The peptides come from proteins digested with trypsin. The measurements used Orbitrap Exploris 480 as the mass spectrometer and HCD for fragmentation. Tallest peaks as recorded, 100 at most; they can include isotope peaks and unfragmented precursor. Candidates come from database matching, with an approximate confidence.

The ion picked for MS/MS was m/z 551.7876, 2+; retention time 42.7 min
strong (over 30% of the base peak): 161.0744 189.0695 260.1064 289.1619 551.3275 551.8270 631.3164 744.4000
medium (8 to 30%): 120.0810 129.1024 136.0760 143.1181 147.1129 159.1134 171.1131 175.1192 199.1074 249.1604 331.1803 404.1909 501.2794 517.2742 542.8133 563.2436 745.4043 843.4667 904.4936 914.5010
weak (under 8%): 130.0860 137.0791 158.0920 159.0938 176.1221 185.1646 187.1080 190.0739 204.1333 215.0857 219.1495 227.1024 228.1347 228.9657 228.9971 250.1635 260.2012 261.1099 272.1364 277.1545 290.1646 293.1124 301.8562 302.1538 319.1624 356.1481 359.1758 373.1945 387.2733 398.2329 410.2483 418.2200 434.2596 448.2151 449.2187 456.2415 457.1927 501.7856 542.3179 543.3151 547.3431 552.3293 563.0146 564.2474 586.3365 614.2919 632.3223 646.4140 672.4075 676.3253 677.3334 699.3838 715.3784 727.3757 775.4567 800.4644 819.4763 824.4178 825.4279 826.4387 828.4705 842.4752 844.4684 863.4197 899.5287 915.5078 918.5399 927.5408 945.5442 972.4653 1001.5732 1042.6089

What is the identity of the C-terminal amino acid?
Arginine, written R.

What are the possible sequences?
GMAVLNLDNR
Conf.: near certain

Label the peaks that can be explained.
  143.1181 int AV-CO
  158.0920 y1-NH3+
  161.0744 a2+
  171.1131 int AV
  175.1192 y1+
  176.1221 y1+ isotope
  189.0695 b2+
  190.0739 b2+ isotope
  228.1347 int LN
  260.1064 b3+
  261.1099 b3+ isotope
  272.1364 y2-NH3+
  289.1619 y2+
  290.1646 y2+ isotope
  302.1538 int MAV
  331.1803 a4+
  359.1758 b4+
  404.1909 y3+
  517.2742 y4+
  614.2919 y5-NH3+
  631.3164 y5+
  632.3223 y5+ isotope
  699.3838 b7+
  727.3757 y6-NH3+
  744.4000 y6+
  745.4043 y6+ isotope
  843.4667 y7+
  844.4684 y7+ isotope
  914.5010 y8+
  915.5078 y8+ isotope

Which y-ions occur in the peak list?
y1, y2, y3, y4, y5, y6, y7 and y8.

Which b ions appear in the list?
b2, b3, b4 and b7.

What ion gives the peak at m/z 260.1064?
The ion at m/z 260.1064 is b3+, corresponding to the first 3 residues (GMA), charge 1+.

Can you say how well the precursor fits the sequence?
Calculated m/z 551.7873 implies an error of +0.5 ppm.